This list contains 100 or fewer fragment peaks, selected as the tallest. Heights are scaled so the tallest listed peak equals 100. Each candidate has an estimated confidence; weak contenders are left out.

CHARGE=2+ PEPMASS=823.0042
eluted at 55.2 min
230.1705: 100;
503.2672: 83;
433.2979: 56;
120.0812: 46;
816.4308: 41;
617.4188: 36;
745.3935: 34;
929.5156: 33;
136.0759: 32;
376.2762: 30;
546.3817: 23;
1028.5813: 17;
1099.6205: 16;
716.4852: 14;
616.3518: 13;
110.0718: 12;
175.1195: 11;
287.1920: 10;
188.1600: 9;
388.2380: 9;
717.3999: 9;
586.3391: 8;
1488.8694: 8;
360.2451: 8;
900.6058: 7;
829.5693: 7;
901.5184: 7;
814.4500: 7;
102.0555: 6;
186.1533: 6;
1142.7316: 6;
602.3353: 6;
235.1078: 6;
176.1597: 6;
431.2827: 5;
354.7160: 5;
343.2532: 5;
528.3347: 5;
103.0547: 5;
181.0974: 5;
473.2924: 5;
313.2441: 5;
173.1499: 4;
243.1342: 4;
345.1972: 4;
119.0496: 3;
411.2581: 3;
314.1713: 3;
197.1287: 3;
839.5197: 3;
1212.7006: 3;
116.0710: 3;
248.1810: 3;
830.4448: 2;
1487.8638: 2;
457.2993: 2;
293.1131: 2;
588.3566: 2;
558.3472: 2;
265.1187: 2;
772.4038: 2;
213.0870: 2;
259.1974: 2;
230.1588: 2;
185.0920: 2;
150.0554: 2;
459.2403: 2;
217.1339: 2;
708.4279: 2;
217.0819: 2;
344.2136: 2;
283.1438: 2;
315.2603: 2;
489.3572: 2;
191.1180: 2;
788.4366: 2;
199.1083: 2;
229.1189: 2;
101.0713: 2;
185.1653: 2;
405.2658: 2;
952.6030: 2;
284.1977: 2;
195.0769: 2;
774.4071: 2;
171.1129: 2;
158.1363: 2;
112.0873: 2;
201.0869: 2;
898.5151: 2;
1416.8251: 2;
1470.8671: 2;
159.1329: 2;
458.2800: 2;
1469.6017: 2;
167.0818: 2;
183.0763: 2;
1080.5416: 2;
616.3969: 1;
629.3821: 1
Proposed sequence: [TMT6plex]-GTDLEALVAIGK[TMT6plex]
Confidence: 99%
Next best: none
Modified residues: a TMT 6/10/11-plex tag on the N-terminus and a TMT 6/10/11-plex tag on K12
Theoretical neutral mass: 1643.9864 Da
Error: +4.5 ppm
Explained intensity: 67%
Bonds covered: 11 of 11
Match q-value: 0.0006
Protein match: Neuroblastoma amplified sequence (Nbas, E9Q411)
Location: 608-619
Taxon: Mus musculus
Interpreted peaks: y1+ at 376.2762 | y2+ at 433.2979 | y3+ at 546.3817 | y4+ at 617.4188 | y5+ at 716.4852 | y6+ at 829.5693 | y7+ at 900.6058 | y9+ at 1142.7316 | y10++ at 629.3821 | b1+ at 287.1920 | b2+ at 388.2380 | b3+ at 503.2672 | b4+ at 616.3518 | b5+ at 745.3935 | b6+ at 816.4308 | b7+ at 929.5156 | b8+ at 1028.5813 | b9+ at 1099.6205 | b10+ at 1212.7006 | a1+ at 259.1974 | a2+ at 360.2451 | a4+ at 588.3566 | a5+ at 717.3999 | a6+ at 788.4366 | a7+ at 901.5184 | int VA at 171.1129 | int EA-H2O at 183.0763 | int EA at 201.0869 | int TD at 217.0819 | int DL at 229.1189 | int LE at 243.1342 | int ALV at 284.1977 | int LEA at 314.1713 | immonium E at 102.0555 | tag ion at 230.1705

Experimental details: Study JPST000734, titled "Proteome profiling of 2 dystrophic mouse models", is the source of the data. The sample was taken from Mus musculus. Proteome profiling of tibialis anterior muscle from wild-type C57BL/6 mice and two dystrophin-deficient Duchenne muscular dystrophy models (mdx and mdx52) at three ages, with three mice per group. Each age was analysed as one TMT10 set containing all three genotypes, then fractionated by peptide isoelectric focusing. Experimental condition: strain: C57BL/6 background; material: tibialis anterior muscle; health: mixed: healthy and Duchenne muscular dystrophy models; time: 80 weeks of age; multiplexed genotypes: wild type, mdx, mdx52 (3 mice each); fraction: IEF fraction 38. Protease: trypsin. Fragment spectra were generated by HCD and measured on Q Exactive.